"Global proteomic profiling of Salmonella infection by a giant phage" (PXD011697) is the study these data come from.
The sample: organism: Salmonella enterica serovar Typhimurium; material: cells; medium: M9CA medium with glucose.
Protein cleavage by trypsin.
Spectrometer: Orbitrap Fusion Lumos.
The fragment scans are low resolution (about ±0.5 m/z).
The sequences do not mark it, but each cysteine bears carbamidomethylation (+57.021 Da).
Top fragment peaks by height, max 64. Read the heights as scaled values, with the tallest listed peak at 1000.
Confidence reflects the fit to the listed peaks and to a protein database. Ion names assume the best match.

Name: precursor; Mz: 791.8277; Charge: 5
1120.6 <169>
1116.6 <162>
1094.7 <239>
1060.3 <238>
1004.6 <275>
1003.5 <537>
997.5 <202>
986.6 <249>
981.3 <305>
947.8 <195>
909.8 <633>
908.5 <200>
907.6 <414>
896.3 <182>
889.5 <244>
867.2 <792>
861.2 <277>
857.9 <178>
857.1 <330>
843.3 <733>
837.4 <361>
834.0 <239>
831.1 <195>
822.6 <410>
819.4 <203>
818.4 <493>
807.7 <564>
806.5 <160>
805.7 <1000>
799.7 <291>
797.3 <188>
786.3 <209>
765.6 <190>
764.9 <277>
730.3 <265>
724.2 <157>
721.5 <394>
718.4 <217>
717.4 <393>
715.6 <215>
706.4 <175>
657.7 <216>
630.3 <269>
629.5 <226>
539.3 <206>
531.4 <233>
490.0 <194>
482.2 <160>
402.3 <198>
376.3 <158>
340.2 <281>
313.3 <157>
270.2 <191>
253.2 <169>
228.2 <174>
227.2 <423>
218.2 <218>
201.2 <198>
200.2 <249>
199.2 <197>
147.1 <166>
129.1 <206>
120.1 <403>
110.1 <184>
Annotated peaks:
* 110.1 = Imm-H
* 147.1 = y1
* 218.2 = y2
* 253.2 = b2-NH3
* 270.2 = b2
* 402.3 = y4
* 482.2 = b4
* 490.0 = b9++
* 531.4 = y5
* 629.5 = b12++
* 630.3 = y6
* 715.6 = b14++
* 717.4 = y7
* 718.4 = y7 isotope
* 764.9 = b15++
* 805.7 = b23+++
* 818.4 = y8
* 819.4 = y8 isotope
* 822.6 = b16++
* 889.5 = y9 or b8-H2O
* 907.6 = b8
* 908.5 = b8 isotope
* 909.8 = b26+++
* 986.6 = b19++ or y10-NH3
* 1003.5 = y10
* 1004.6 = y10 isotope
* 1094.7 = b21++
* 1116.6 = y11
* 1120.6 = b11
Top hit: LRPDVIVNAAAHTAVDKAESEPELAQLLNATSVEAIAK
Confidence: 99%
Formula: C172H288N48O58; Monoisotopic mass: 3954.1062 Da; Precursor error: -1.0 ppm; Intensity explained: 47%; Backbone bonds with an ion: 21 of 37; Precursor neutral mass: 3954.102 Da